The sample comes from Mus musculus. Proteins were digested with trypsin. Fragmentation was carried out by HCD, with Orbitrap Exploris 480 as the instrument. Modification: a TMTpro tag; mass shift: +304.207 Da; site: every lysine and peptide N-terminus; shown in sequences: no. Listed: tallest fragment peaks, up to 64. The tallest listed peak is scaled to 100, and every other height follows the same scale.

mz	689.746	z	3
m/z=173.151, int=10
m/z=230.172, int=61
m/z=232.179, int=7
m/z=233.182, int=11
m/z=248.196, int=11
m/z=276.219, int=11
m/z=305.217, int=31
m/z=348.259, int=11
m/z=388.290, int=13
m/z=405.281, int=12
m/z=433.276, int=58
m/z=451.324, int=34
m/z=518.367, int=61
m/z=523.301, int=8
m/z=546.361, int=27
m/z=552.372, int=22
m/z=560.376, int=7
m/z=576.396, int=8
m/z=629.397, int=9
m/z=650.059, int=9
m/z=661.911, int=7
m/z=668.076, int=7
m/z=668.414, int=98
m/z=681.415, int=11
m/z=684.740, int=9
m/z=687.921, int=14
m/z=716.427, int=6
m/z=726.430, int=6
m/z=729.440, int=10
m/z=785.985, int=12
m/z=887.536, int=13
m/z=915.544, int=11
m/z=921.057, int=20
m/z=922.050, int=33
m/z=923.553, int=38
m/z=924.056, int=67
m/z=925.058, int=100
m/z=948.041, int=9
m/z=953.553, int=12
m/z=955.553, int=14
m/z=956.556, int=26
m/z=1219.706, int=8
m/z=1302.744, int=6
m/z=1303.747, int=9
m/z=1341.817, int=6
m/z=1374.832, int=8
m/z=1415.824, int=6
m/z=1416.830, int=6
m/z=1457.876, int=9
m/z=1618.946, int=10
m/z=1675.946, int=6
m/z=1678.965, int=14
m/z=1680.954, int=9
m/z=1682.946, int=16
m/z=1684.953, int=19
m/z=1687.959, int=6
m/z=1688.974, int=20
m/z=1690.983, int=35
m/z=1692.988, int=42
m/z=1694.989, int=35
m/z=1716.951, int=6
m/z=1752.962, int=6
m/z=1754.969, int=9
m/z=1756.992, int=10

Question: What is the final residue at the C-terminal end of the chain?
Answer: K = lysine.

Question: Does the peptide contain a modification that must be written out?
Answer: Yes; oxidation on M3.

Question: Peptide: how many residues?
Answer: It has 10 residues.

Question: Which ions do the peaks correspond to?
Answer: 451.32: y1 +K; 552.37: y2 +T; 681.42: y3 +E; 1374.83: y7; 687.92: y7 2+; 433.28: b1 +Q; 546.36: b2 +I; 1457.88: y8-CH4SO; 629.40: b3-CH4SO; 405.28: a1; 518.37: a2; 668.41: parent-CH4SO 3+; 305.22: cleaved tag

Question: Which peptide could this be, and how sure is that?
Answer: QIM[+15.9949]GGFKETK (confidence 0.99)

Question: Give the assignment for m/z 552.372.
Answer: Identity of m/z 552.372: y2 - the last 2 residues (TK), charge 1+.